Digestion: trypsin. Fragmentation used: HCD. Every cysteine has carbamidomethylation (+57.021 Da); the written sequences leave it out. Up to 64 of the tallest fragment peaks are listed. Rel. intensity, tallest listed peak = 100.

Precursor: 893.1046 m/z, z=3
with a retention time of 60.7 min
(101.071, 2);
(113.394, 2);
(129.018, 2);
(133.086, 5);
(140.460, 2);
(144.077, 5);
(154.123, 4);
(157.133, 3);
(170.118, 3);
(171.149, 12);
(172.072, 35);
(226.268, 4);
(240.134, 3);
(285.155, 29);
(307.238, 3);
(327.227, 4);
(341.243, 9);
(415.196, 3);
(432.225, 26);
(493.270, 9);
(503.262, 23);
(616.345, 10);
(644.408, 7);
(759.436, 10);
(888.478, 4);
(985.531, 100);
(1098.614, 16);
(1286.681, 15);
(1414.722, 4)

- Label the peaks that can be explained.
  101.071,imm. Q
144.077,a1
172.072,b1
285.155,b2
415.196,b3-NH3
432.225,b3
493.270,y9++
503.262,b4
616.345,b5
644.408,y6
759.436,y7
888.478,y8
985.531,y9
1098.614,y10
1286.681,y12
1414.722,y13

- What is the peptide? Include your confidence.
  [Carbamyl]-QLFALSCAAEEQGMLPEDLSGVIR 0.90

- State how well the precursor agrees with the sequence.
  Using the theoretical m/z of 893.1035, one obtains an error of +1.2 ppm.